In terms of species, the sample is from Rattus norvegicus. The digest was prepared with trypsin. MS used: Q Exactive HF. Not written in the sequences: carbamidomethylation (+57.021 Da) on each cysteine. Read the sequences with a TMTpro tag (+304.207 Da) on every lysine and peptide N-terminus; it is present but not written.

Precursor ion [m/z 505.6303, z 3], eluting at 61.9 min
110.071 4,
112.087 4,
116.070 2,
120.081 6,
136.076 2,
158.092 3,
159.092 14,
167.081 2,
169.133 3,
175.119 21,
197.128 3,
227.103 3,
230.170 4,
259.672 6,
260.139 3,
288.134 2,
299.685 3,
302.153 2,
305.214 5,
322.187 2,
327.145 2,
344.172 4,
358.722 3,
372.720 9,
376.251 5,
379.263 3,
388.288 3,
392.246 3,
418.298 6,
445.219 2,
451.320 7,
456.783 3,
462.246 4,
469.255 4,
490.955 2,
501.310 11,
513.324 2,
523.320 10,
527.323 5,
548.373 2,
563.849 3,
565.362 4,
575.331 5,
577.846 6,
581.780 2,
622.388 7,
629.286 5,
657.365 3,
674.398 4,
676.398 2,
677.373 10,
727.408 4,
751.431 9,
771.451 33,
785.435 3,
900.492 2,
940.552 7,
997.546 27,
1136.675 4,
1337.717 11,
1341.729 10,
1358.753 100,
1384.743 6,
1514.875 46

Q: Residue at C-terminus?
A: Arginine, i.e. R.

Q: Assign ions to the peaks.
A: 175.119 = y1, 462.246 = y3, 575.331 = y4, 674.398 = y5, 771.451 = y6, 900.492 = y7, 997.546 = y8, 259.672 = b2^2, 372.720 = b4^2, 940.552 = b6, 527.323 = b7^2, 577.846 = b8^2, 158.092 = y1-NH3, 344.172 = y2-NH3, 445.219 = y3-NH3, 657.365 = y5-NH3, 501.310 = b2-NH3, 299.685 = b3-NH3^2, 727.408 = b4-NH3, 1136.675 = b8-H2O, 1514.875 = p, 112.087 = imm(R-NH3), 159.092 = imm(W), 305.214 = cleaved tag

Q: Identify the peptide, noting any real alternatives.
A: GRPEPVITWR
Probability: 99%

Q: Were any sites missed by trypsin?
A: None.

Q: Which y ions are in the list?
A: y1, y3, y4, y5, y6, y7 and y8.

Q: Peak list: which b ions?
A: b2, b4, b6, b7 and b8.